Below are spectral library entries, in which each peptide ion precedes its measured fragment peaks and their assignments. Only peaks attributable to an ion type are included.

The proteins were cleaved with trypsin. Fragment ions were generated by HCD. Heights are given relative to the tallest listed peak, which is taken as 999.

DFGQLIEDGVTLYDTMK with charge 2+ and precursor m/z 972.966
147.112, int 77 <y1>;
186.087, int 256 <int(GQ)>;
197.128, int 82 <int(TL-H2O)>;
215.139, int 47 <int(TL)>;
235.107, int 701 <a2>;
242.150, int 33 <int(QL)>;
263.102, int 808 <b2>;
278.154, int 110 <y2>;
299.172, int 230 <int(GQL)>;
302.113, int 40 <b3-H2O>;
320.123, int 194 <b3>;
333.154, int 167 <int(FGQ)>;
379.202, int 247 <y3>;
380.149, int 40 <int(YDT)>;
420.187, int 43 <a4>;
430.173, int 36 <b4-H2O>;
431.157, int 40 <b4-NH3>;
446.242, int 77 <int(FGQL)>;
448.183, int 611 <b4>;
476.215, int 36 <y4-H2O>;
494.228, int 341 <y4>;
533.275, int 122 <a5>;
543.254, int 33 <b5-H2O>;
544.240, int 215 <b5-NH3>;
561.267, int 626 <b5>;
639.287, int 45 <y5-H2O>;
657.288, int 501 <y5>;
674.352, int 94 <b6>;
770.379, int 255 <y6>;
871.422, int 428 <y7>;
970.493, int 82 <y8>;
1027.510, int 462 <y9>;
1142.538, int 538 <y10>;
1253.583, int 210 <y11-H2O>;
1271.583, int 999 <y11>;
1384.668, int 771 <y12>;
1497.748, int 360 <y13>
Chance of being right: 0.99

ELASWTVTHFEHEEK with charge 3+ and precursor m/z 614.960
141.066, int 45 <int(AS-H2O)>;
147.112, int 100 <y1>;
159.077, int 75 <int(AS)>;
159.091, int 496 <imm(W)>;
173.128, int 187 <int(TV-CO)>;
201.123, int 104 <int(TV)>;
215.139, int 999 <a2>;
225.123, int 180 <b2-H2O>;
239.114, int 92 <int(TH)>;
243.134, int 235 <b2>;
246.123, int 179 <int(SW-CO)>;
258.144, int 192 <y2-H2O>;
267.108, int 83 <int(EH)>;
270.123, int 87 <int(WT-H2O)>;
274.118, int 233 <int(SW)>;
276.155, int 258 <y2>;
288.132, int 74 <int(WT)>;
296.160, int 90 <b3-H2O>;
327.144, int 51 <y5-H2O++>;
357.155, int 94 <int(SWT-H2O)>;
375.167, int 50 <int(SWT)>;
383.191, int 116 <b4-H2O>;
387.186, int 210 <y3-H2O>;
405.199, int 94 <y3>;
414.176, int 50 <int(HFE)>;
478.216, int 159 <y7++>;
528.740, int 323 <y8++>;
542.254, int 204 <y4>;
578.275, int 160 <y9++>;
619.788, int 93 <y10-H2O++>;
628.798, int 560 <y10++>;
671.295, int 150 <y5>;
713.333, int 125 <y11-NH3++>;
721.836, int 331 <y11++>;
756.354, int 87 <y12-H2O++>;
756.850, int 146 <y12-NH3++>;
765.355, int 278 <y12++>;
765.854, int 295 <y12++ iso1>;
791.859, int 73 <y13-H2O++>;
800.865, int 259 <y13++>;
818.364, int 321 <y6>;
955.425, int 344 <y7>;
1038.464, int 72 <y8-H2O>;
1056.471, int 601 <y8>;
1155.542, int 174 <y9>;
1256.595, int 277 <y10>
Chance of being right: 0.99

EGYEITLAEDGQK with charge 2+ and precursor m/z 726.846
147.112, int 70 <y1>;
169.061, int 49 <b2-H2O>;
187.071, int 204 <b2>;
187.145, int 43 <int(IT-CO)>;
193.098, int 50 <int(GY-CO)>;
197.128, int 60 <int(IT-H2O)>;
215.139, int 62 <int(IT)>;
221.092, int 45 <int(GY)>;
243.134, int 48 <int(EI)>;
258.143, int 55 <y2-NH3>;
293.113, int 448 <int(YE)>;
301.114, int 56 <int(DGQ)>;
322.139, int 44 <a3>;
332.124, int 241 <b3-H2O>;
332.191, int 400 <y3>;
350.135, int 259 <b3>;
447.221, int 197 <y4>;
461.169, int 86 <b4-H2O>;
479.180, int 116 <b4>;
558.251, int 82 <y5-H2O>;
576.263, int 276 <y5>;
647.296, int 459 <y6>;
675.302, int 66 <b6-H2O>;
760.381, int 460 <y7>;
844.409, int 97 <y8-NH3>;
861.428, int 999 <y8>;
974.506, int 453 <y9>;
1103.548, int 113 <y10>
Chance of being right: 0.99